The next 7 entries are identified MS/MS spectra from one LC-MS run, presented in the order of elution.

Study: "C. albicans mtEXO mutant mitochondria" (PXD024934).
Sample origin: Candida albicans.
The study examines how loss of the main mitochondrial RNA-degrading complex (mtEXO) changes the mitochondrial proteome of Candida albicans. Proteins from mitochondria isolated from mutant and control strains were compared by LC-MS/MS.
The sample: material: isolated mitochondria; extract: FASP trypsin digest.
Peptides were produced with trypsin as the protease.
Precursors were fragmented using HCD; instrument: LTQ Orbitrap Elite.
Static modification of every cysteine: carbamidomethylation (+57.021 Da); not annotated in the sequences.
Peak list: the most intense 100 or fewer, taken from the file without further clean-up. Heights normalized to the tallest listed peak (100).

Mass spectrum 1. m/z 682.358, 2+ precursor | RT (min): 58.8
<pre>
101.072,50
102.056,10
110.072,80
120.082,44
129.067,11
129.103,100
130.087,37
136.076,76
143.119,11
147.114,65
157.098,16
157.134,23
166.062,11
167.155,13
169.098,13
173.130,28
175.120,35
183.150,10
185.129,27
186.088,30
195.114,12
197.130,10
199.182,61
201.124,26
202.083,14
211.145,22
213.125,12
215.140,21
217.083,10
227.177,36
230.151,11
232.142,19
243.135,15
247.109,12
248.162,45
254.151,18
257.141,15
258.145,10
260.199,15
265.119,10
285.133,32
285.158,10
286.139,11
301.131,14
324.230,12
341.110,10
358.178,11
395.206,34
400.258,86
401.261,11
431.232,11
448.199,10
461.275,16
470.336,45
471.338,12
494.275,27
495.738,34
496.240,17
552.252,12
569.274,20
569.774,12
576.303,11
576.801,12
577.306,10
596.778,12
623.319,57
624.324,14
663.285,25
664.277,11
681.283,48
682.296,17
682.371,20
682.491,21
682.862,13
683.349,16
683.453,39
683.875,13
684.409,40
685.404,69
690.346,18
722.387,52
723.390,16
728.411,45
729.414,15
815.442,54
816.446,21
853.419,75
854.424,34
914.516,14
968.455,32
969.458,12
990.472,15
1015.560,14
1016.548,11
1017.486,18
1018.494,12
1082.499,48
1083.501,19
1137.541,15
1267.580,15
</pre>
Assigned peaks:
mz,ion
147.114,y1
248.162,y2
461.275,y4
576.303,y5
690.346,y6
990.472,y8
495.738,y8++
1137.541,y9
569.274,y9++
227.177,b2
1017.486,b8
129.103,y1-H2O
130.087,y1-NH3
230.151,y2-H2O
199.182,a2
448.199,internal-FHY
110.072,immonium H
120.082,immonium F
136.076,immonium Y
496.240,y8++ M+1
569.774,y9++ M+1
1018.494,b8 M+1
Suggested sequence: LIFHYNN(+0.98)NVTK
Confidence: highly likely
Other possibilities: LIFHYNNN(+0.98)VTK, less likely
Bond coverage: 8 of 10
Residues the ladder does not order: H4-Y5

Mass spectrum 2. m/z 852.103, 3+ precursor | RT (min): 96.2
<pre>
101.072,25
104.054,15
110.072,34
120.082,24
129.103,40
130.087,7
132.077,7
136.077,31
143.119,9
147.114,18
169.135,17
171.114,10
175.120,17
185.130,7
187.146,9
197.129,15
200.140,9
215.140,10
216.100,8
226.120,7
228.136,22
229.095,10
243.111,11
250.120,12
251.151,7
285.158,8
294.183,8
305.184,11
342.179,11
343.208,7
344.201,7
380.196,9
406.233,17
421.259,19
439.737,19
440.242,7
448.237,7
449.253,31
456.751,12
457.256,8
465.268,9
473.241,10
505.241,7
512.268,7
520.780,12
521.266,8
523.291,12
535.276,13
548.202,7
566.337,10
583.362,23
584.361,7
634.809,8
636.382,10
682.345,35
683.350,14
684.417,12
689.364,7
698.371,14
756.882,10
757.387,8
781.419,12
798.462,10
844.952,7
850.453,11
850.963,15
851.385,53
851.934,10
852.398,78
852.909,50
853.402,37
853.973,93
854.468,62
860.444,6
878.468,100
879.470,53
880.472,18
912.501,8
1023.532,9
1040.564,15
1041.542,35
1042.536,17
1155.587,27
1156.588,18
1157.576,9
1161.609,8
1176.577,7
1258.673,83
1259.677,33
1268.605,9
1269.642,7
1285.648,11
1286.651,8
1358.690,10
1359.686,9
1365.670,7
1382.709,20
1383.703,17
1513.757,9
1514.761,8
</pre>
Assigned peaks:
mz,ion
147.114,y1
305.184,y3
406.233,y4
535.276,y5
682.345,y6
781.419,y7
878.468,y8
439.737,y8++
1041.542,y9
521.266,y9++
1155.587,y10
1382.709,y13
1513.757,y14
583.362,b5
684.417,b6
798.462,b7
912.501,b8
456.751,b8++
1040.564,b9
520.780,b9++
1285.648,b12
756.882,b14++
129.103,y1-H2O
130.087,y1-NH3
200.140,y2-H2O
860.444,y8-H2O
1365.670,y13-NH3
566.337,b5-NH3
448.237,b8-NH3++
1023.532,b9-NH3
512.268,b9-NH3++
1268.605,b12-NH3
634.809,b12-NH3++
143.119,internal-GL-CO
169.135,internal-PV-CO
171.114,internal-GL
187.146,internal-IT-CO
197.129,internal-PV
215.140,internal-IT
216.100,internal-TN
228.136,internal-LN
229.095,internal-NN
243.111,internal-NQ
285.158,internal-GLN
342.179,internal-LNN
344.201,internal-PVF
473.241,internal-PVFE
101.072,immonium Q
104.054,immonium M
120.082,immonium F
136.077,immonium Y
440.242,y8++ M+1
457.256,b8++ M+1
584.361,b5 M+1
683.350,y6 M+1
757.387,b14++ M+1
879.470,y8 M+1
880.472,y8 M+2
1156.588,y10 M+1
1286.651,b12 M+1
1383.703,y13 M+1
1514.761,y14 M+1
Suggested sequence: KLNNITNNQMGGLNYPVFETSAK selected as M+1
Confidence: almost certain
Bond coverage: 16 of 22
Residues the ladder does not order: K1-I5, S21-A22

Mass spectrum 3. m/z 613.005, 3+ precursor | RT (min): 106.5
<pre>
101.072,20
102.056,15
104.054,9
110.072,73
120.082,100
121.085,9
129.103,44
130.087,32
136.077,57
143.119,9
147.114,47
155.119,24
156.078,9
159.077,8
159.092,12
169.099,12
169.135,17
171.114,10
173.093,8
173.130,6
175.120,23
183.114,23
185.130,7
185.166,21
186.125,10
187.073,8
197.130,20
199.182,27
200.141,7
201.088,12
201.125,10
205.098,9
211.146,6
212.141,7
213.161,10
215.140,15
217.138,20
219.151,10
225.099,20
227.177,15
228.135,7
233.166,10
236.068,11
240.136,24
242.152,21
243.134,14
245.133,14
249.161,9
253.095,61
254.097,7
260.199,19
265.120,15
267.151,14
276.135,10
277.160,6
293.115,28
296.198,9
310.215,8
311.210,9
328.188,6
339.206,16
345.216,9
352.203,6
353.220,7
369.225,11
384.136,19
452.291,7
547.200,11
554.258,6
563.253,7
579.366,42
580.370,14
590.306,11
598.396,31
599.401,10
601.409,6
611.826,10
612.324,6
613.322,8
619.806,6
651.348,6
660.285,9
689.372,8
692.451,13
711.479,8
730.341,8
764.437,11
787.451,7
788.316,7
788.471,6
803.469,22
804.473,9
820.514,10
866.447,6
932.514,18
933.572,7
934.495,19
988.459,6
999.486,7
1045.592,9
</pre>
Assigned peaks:
mz,ion
147.114,y1
260.199,y2
598.396,y6
711.479,y7
253.095,b2
384.136,b3
547.200,b4
660.285,b5
988.459,b8
619.806,b10++
129.103,y1-H2O
130.087,y1-NH3
554.258,b9-H2O++
225.099,a2
240.136,internal-PAA
242.152,internal-AAV
339.206,internal-PAAV
353.220,internal-LPAA
452.291,internal-PAAVL
101.072,immonium Q
104.054,immonium M
110.072,immonium H
136.077,immonium Y
254.097,b2 M+1
599.401,y6 M+1
Suggested sequence: DHMYLQLSHLPAAVLK selected as M+1
Confidence: almost certain
Bond coverage: 9 of 15
Residues the ladder does not order: D1-H2, Q6-S8, P11-V14

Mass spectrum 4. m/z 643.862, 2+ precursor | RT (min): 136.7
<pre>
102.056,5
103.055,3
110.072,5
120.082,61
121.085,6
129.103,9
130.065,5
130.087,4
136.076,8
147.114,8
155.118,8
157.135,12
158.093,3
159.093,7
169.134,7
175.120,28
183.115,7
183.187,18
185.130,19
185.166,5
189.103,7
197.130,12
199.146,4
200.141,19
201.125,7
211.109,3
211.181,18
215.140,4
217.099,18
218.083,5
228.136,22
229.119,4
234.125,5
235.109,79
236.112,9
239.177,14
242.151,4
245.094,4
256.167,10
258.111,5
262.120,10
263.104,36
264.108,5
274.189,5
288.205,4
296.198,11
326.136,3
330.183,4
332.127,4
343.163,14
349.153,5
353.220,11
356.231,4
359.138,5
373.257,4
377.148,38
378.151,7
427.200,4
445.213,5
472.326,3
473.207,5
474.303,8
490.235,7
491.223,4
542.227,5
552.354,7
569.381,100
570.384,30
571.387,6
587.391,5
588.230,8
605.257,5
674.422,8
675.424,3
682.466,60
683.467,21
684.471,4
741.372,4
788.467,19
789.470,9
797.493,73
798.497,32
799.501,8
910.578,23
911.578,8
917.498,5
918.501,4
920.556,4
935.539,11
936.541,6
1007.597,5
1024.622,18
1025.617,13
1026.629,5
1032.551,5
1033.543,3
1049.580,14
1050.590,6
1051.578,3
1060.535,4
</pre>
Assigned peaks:
mz,ion
175.120,y1
274.189,y2
373.257,y3
472.326,y4
569.381,y5
682.466,y6
797.493,y7
910.578,y8
1024.622,y9
263.104,b2
377.148,b3
490.235,b4
605.257,b5
158.093,y1-NH3
356.231,y3-NH3
552.354,y5-NH3
1007.597,y9-NH3
245.094,b2-H2O
359.138,b3-H2O
473.207,b4-NH3
588.230,b5-NH3
235.109,a2
349.153,a3
169.134,internal-PV-CO
197.130,internal-PV
199.146,internal-VV
200.141,internal-NL-CO
201.125,internal-LD-CO
228.136,internal-NL
229.119,internal-LD
234.125,internal-FN-CO
262.120,internal-FN
296.198,internal-PVV
343.163,internal-NLD
120.082,immonium F
121.085,immonium F M+1
236.112,a2 M+1
264.108,b2 M+1
378.151,b3 M+1
570.384,y5 M+1
571.387,y5 M+2
683.467,y6 M+1
684.471,y6 M+2
798.497,y7 M+1
799.501,y7 M+2
911.578,y8 M+1
1025.617,y9 M+1
1026.629,y9 M+2
Suggested sequence: N(+0.98)FNLDIPVVVR
Confidence: almost certain
Bond coverage: 9 of 10
Residues the ladder does not order: N1-F2

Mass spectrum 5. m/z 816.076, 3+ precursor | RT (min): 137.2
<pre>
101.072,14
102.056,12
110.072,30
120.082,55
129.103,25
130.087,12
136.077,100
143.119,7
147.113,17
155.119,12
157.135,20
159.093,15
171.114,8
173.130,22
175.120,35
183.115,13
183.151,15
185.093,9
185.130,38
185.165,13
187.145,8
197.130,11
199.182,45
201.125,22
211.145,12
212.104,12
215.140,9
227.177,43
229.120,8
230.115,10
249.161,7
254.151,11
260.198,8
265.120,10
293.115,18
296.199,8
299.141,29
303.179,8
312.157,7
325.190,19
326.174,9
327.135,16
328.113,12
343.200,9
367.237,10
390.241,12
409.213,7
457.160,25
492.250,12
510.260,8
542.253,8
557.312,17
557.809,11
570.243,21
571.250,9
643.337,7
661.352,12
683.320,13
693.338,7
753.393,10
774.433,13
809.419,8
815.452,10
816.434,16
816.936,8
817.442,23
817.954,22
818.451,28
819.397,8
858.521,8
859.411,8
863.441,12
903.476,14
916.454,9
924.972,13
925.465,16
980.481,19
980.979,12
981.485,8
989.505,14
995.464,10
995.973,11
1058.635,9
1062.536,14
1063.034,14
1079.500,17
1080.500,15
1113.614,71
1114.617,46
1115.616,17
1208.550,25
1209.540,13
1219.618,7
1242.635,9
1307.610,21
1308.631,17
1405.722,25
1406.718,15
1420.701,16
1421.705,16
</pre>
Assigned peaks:
mz,ion
175.120,y1
643.337,y5
859.411,y7
1079.500,y9
1208.550,y10
1307.610,y11
1420.701,y12
995.464,y17++
185.130,b2
343.200,b4
325.190,b4-H2O
1405.722,b14-H2O
157.135,a2
212.104,internal-AAS-H2O
230.115,internal-AAS
326.174,internal-LPD
328.113,internal-PDD
457.160,internal-PDDE
570.243,internal-PDDEI
102.056,immonium E
110.072,immonium H
136.077,immonium Y
571.250,internal-PDDEI M+1
995.973,y17++ M+1
1080.500,y9 M+1
1406.718,b14-H2O M+1
1421.705,y12 M+1
Suggested sequence: LAASLPDDEIIVEGYSEMVTHR selected as M+1
Confidence: almost certain
Bond coverage: 10 of 21
Residues the ladder does not order: L1-A2, A3-S4, P6-I10, G14-Y15, S16-E17, M18-H21

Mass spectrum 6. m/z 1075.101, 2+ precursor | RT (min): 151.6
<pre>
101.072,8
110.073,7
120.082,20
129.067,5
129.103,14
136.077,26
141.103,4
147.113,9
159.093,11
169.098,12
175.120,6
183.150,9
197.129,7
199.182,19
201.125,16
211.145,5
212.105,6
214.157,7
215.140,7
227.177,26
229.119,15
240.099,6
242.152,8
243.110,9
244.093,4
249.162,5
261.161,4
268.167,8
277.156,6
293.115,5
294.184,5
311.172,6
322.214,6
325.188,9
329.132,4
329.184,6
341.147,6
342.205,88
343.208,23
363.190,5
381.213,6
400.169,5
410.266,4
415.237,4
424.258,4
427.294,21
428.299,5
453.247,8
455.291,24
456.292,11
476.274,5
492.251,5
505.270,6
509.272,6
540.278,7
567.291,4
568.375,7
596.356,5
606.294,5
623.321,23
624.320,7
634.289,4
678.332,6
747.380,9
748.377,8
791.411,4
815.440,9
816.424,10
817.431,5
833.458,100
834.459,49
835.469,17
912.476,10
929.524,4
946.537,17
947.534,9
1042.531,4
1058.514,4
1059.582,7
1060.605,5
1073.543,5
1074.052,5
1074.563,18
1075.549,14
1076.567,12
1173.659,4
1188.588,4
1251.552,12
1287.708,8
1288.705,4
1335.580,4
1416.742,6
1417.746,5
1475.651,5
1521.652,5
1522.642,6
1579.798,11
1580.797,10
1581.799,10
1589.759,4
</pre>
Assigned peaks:
mz,ion
147.113,y1
294.184,y2
381.213,y3
509.272,y4
623.321,y5
833.458,y7
946.537,y8
1173.659,y10
1287.708,y11
1416.742,y12
1579.798,y13
227.177,b2
342.205,b3
455.291,b4
568.375,b5
129.103,y1-H2O
277.156,y2-NH3
492.251,y4-NH3
606.294,y5-NH3
815.440,y7-H2O
816.424,y7-NH3
929.524,y8-NH3
199.182,a2
427.294,a4
183.150,internal-LP-CO
201.125,internal-LD-CO
211.145,internal-LP
229.119,internal-LD
243.110,internal-NQ
244.093,internal-EN
293.115,internal-YE
325.188,internal-PIN
453.247,internal-PINQ
505.270,internal-DIIY
540.278,internal-PINQS
101.072,immonium Q
120.082,immonium F
136.077,immonium Y
343.208,b3 M+1
428.299,a4 M+1
456.292,b4 M+1
624.320,y5 M+1
817.431,y7-NH3 M+1
834.459,y7 M+1
835.469,y7 M+2
947.534,y8 M+1
1288.705,y11 M+1
1417.746,y12 M+1
1580.797,y13 M+1
1581.799,y13 M+2
Suggested sequence: ILDIIYENNLLPINQSFK selected as M+2
Confidence: almost certain
Bond coverage: 14 of 17
Residues the ladder does not order: N9-L10, P12-I13

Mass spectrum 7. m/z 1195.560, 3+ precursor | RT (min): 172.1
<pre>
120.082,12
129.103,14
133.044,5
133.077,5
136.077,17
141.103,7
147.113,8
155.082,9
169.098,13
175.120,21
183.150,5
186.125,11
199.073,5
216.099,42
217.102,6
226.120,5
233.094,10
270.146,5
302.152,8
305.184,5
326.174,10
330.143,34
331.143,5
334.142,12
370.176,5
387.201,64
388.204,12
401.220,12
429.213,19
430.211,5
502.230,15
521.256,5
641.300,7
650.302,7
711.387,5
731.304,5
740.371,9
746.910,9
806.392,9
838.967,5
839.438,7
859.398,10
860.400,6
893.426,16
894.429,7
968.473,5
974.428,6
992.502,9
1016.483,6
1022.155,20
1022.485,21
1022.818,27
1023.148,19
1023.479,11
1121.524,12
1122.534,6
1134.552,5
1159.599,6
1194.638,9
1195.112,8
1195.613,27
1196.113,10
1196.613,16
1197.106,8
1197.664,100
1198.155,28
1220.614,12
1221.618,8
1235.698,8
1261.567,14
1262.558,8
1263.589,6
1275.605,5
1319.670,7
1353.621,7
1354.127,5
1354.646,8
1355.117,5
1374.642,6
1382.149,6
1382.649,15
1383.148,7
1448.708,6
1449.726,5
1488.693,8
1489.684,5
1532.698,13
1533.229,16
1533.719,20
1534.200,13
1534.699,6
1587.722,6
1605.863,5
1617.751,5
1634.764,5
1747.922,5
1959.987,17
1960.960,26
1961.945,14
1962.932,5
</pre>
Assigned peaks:
mz,ion
175.120,y1
387.201,y3
502.230,y4
731.304,y6
859.398,y7
974.428,y8
1261.567,y10
1374.642,y11
1488.693,y12
1382.149,y24++
370.176,y3-NH3
1121.524,y19-H2O++
233.094,b2-H2O
334.142,b3-H2O
1533.229,b28-NH3++
226.120,internal-APG
270.146,internal-TPA
302.152,internal-PGF
401.220,internal-ITW
430.211,internal-WDK
120.082,immonium F
136.077,immonium Y
388.204,y3 M+1
860.400,y7 M+1
1382.649,y24++ M+1
1383.148,y24++ M+2
1489.684,y12 M+1
1533.719,b28-NH3++ M+1
Suggested sequence: YSTPAPGFGPTTFTEVLDDVNITWDKNDDPDR selected as M+1
Confidence: highly likely
Bond coverage: 10 of 31
Residues the ladder does not order: Y1-F8, G9-V20, T23-W24, N27-D28, P30-D31